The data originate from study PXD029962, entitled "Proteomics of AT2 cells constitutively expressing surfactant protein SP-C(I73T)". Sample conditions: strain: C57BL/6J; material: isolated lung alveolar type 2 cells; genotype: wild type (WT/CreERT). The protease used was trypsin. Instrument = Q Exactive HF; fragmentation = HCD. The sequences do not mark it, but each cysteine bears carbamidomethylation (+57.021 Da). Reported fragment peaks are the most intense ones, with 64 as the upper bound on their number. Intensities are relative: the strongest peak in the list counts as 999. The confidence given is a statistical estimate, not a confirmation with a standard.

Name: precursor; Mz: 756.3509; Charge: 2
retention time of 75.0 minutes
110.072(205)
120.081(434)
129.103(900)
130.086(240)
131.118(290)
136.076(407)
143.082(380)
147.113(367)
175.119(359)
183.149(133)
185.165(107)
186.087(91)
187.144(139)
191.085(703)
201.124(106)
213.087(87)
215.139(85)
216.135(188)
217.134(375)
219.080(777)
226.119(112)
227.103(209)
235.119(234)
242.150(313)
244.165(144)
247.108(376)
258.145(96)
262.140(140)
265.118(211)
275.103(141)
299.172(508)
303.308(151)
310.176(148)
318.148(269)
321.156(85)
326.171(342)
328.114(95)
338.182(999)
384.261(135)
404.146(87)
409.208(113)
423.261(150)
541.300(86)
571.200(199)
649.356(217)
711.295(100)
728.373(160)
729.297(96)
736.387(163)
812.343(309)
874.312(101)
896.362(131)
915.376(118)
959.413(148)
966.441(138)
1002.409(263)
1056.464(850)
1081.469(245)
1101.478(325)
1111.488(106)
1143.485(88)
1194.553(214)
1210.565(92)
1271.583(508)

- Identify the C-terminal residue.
  K, that is, lysine.

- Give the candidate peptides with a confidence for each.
  SMVLDDDSPEIYK
Confidence: near certain

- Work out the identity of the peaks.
  129.103  y1-H2O+
130.086  y1-NH3+
136.076  imm(Y)
147.113  y1+
191.085  a2+
219.080  b2+
310.176  y2+
318.148  b3+
423.261  y3+
649.356  y5+
736.387  y6+
966.441  y8+
1081.469  y9+
1194.553  y10+

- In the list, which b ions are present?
  b2 and b3.